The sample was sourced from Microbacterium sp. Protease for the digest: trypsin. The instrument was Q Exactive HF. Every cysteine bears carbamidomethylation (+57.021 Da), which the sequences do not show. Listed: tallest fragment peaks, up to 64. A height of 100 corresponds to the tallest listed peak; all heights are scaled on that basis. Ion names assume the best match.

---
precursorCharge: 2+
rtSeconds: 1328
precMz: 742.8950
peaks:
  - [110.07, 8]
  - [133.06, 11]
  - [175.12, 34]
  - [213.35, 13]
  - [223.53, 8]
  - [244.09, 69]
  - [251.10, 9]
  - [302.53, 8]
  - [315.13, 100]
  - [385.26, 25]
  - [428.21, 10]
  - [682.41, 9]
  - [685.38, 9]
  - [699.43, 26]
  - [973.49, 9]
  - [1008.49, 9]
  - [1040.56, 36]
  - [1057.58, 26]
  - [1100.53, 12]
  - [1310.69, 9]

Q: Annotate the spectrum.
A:
175.12  y1
385.26  y3
699.43  y6
1057.58  y10
685.38  y13²⁺
244.09  b2
315.13  b3
428.21  b4
1100.53  b11
682.41  y6-NH3
1040.56  y10-NH3

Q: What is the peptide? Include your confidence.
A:
1. DQAIATADSARPLR, near certain

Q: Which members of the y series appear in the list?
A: y1, y3, y6, y10 and y13.